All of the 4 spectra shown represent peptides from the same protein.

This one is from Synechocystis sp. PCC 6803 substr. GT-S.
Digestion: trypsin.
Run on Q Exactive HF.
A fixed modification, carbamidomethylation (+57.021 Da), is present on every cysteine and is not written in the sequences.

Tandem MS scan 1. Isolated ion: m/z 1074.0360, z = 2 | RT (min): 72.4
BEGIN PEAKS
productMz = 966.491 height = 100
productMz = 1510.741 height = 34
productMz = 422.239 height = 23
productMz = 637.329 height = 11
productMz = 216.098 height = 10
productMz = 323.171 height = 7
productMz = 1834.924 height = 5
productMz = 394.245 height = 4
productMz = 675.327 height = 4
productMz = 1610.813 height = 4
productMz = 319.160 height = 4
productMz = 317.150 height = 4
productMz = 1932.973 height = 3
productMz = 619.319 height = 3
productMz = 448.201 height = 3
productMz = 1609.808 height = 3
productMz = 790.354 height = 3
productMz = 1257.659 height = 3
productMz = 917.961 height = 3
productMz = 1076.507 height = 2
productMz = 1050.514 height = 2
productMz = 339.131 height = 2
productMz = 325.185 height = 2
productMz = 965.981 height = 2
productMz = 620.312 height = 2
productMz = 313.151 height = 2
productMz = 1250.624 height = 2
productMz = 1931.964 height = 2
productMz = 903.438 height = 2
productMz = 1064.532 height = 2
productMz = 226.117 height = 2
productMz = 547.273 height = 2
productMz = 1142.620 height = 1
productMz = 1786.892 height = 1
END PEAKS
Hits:
1. SQPPQVPYSLFIDQVEGDK: 99%
Matched peaks: [(216.098, "b2"), (226.117, "QP internal"), (313.151, "b3"), (319.160, "y3"), (323.171, "QPP internal"), (325.185, "PQV internal"), (422.239, "PPQV internal"), (448.201, "y4"), (547.273, "y5"), (619.319, "b6-H2O"), (620.312, "b6-NH3"), (637.329, "b6"), (675.327, "y6"), (790.354, "y7"), (903.438, "y8"), (917.961, "y16^2"), (966.491, "y17^2"), (1050.514, "y9"), (1250.624, "y11"), (1510.741, "y13"), (1609.808, "y14"), (1610.813, "y14 isotope"), (1834.924, "y16"), (1931.964, "y17"), (1932.973, "y17 isotope")]

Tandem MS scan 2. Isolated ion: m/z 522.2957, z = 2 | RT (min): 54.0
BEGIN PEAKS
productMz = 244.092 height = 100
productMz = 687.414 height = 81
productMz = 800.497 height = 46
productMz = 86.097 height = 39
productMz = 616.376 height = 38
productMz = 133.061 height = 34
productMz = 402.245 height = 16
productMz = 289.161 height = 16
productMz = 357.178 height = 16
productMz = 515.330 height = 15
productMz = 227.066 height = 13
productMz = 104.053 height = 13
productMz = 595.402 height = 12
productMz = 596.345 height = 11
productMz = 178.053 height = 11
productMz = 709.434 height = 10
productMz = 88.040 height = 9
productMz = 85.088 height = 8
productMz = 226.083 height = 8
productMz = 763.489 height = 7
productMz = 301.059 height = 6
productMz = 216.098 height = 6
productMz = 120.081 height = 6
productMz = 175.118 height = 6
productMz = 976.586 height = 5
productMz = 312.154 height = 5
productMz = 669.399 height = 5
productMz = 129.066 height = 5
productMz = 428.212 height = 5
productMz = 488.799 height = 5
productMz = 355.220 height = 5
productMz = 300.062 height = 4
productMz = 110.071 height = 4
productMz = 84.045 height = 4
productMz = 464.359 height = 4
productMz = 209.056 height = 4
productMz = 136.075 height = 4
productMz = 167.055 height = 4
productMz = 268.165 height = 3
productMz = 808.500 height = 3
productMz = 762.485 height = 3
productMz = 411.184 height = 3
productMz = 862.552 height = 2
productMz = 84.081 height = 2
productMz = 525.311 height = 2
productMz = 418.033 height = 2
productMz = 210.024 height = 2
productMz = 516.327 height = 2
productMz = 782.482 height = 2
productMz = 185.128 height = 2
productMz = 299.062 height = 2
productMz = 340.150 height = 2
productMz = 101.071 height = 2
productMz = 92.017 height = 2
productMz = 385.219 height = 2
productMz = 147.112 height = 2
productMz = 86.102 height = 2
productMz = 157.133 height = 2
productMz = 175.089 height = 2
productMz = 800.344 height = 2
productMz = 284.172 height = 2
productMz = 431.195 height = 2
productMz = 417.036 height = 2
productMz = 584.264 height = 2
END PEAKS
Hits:
1. DQIATLLGGR: 99%
Matched peaks: [(84.045, "immonium Q-NH3"), (86.097, "immonium L/I"), (88.040, "a1"), (101.071, "immonium Q"), (157.133, "IA-CO internal"), (175.118, "y1"), (185.128, "IA internal"), (216.098, "a2"), (226.083, "b2-H2O"), (227.066, "b2-NH3"), (244.092, "b2"), (289.161, "y3"), (340.150, "b3-NH3"), (357.178, "b3"), (385.219, "y4-NH3"), (402.245, "y4"), (411.184, "b4-NH3"), (428.212, "b4"), (515.330, "y5"), (616.376, "y6"), (669.399, "y7-H2O"), (687.414, "y7"), (782.482, "y8-H2O"), (800.497, "y8")]

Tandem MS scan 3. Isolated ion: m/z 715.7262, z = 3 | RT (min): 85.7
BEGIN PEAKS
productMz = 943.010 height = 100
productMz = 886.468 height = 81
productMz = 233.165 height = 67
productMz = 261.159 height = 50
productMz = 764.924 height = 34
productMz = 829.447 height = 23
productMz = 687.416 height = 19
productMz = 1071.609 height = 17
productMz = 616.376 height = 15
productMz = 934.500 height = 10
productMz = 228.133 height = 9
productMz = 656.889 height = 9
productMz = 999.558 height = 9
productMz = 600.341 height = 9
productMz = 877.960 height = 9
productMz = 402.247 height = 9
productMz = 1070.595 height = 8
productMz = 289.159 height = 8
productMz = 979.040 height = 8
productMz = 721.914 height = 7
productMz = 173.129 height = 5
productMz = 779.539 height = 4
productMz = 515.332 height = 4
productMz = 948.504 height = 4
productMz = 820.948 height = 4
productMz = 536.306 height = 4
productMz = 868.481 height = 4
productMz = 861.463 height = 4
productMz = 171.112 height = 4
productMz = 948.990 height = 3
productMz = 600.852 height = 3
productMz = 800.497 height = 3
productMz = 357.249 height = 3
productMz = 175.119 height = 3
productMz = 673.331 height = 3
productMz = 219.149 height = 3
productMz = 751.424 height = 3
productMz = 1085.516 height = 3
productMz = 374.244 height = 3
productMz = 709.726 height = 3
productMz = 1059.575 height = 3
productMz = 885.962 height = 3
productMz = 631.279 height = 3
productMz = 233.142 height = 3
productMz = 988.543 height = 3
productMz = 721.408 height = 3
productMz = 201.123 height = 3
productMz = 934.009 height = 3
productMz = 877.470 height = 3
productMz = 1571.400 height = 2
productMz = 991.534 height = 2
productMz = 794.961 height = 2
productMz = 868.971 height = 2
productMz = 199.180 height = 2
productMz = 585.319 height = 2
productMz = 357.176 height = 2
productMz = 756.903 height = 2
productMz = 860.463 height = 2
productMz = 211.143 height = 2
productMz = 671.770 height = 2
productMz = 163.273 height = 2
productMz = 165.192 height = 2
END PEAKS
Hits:
1. FLLNESELRDQIATLLGGR: 99%
Matched peaks: [(171.112, "LG internal"), (175.119, "y1"), (228.133, "LN internal"), (233.165, "a2"), (261.159, "b2"), (289.159, "y3"), (357.176, "LNE internal"), (374.244, "b3"), (402.247, "y4"), (515.332, "y5"), (600.341, "y11^2"), (616.376, "y6"), (656.889, "y12^2"), (673.331, "b11^2"), (687.416, "y7"), (709.726, "p-H2O^3"), (721.408, "y13^2"), (764.924, "y14^2"), (800.497, "y8"), (829.447, "y15^2"), (877.470, "y16-H2O^2"), (877.960, "y16-NH3^2"), (886.468, "y16^2"), (934.009, "y17-H2O^2"), (934.500, "y17-NH3^2"), (943.010, "y17^2"), (948.504, "b17-H2O^2"), (999.558, "y18^2")]

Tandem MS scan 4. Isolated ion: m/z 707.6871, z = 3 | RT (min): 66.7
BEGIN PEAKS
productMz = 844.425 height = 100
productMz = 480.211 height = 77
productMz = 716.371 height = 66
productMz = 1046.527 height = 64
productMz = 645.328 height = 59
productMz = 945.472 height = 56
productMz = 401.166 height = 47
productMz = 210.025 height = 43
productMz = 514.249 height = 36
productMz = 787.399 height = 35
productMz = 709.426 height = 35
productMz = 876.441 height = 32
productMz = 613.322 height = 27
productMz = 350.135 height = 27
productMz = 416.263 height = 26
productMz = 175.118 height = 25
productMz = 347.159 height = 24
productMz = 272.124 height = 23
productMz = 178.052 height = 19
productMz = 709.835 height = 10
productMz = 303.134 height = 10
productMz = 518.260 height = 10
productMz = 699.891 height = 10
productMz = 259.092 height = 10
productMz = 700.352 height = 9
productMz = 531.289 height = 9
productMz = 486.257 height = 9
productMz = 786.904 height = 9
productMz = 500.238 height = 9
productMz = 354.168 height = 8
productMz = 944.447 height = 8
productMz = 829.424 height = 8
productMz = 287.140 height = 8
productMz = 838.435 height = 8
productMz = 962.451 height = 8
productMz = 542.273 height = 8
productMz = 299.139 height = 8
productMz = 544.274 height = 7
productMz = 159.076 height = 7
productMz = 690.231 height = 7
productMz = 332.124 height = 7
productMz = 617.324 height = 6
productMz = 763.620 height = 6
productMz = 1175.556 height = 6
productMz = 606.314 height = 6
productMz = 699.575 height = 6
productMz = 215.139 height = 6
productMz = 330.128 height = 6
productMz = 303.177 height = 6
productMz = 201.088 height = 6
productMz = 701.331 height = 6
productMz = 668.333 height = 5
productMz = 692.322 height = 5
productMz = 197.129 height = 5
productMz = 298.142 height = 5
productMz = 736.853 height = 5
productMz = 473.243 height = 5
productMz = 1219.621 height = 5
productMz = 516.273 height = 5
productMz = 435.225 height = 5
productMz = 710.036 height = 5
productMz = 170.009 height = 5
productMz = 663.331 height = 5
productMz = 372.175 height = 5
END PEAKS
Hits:
1. AAEEIVFDSITTGAANDLQR: 99%
Matched peaks: [(159.076, "TG internal"), (175.118, "y1"), (197.129, "IT-H2O internal"), (201.088, "AE internal"), (215.139, "IT internal"), (259.092, "EE internal"), (272.124, "b3"), (303.177, "y2"), (330.128, "AEE internal"), (332.124, "FDS-H2O internal"), (350.135, "FDS internal"), (354.168, "EEI-H2O internal"), (372.175, "EEI internal"), (401.166, "b4"), (416.263, "y3"), (473.243, "y9^2"), (486.257, "a5"), (514.249, "b5"), (531.289, "y4"), (613.322, "b6"), (645.328, "y5"), (716.371, "y6"), (787.399, "y7"), (844.425, "y8"), (944.447, "b9-H2O"), (945.472, "y9"), (962.451, "b9"), (1046.527, "y10")]

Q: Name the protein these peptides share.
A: ATP-dependent zinc metalloprotease FtsH 4 (ftsH4, P73437).

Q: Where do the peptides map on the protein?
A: SQPPQVPYSLFIDQVEGDK (37-55), FLLNESELRDQIATLLGGR (480-498), DQIATLLGGR (489-498), AAEEIVFDSITTGAANDLQR (499-518).

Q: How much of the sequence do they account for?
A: 58 of the 628 residues, or 9%.